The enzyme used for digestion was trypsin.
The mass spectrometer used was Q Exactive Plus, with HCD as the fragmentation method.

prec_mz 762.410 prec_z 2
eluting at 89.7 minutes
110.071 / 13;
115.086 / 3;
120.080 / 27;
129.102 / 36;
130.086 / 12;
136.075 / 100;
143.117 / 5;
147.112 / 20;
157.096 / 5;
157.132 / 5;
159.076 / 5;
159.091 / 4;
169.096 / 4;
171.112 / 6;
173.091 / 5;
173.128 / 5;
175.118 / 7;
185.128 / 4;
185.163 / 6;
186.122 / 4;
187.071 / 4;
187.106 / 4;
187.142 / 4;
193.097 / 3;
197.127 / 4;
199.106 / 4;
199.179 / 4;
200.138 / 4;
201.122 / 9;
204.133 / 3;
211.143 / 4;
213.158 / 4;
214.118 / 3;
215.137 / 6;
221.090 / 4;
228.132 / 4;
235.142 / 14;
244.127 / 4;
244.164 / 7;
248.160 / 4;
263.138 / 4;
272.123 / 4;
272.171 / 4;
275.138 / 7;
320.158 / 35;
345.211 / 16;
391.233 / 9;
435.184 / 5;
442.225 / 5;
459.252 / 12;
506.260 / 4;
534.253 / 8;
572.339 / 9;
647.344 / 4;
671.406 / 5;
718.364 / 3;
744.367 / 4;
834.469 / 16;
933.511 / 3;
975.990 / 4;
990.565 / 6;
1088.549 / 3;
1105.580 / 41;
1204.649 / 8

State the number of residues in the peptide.
Peptide length = 14 residues.

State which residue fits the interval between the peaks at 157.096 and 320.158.
The two peaks differ by 163.062; this matches tyrosine (Y), residue mass 163.063.

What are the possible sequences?
1. VGYVN(+0.98)GVYVLNPTK [very strong]

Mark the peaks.
129.102 (a2), 130.086 (y1-NH3), 136.075 (imm(Y)), 147.112 (y1), 157.096 (b2), 171.112 (internal PT-CO), 185.163 (internal VL-CO), 193.097 (internal GY-CO), 199.106 (internal PT), 200.138 (internal LN-CO), 213.158 (internal VL), 221.090 (internal GY), 228.132 (internal LN), 235.142 (internal YV-CO), 248.160 (y2), 263.138 (internal YV), 272.123 (internal VN(+0.98)G), 320.158 (b3), 345.211 (y3), 435.184 (internal GYVN(+0.98)), 442.225 (y4-NH3), 459.252 (y4), 506.260 (a5), 534.253 (b5), 572.339 (y5), 671.406 (y6), 834.469 (y7), 990.565 (y9), 1088.549 (y10-NH3), 1105.580 (y10), 1204.649 (y11)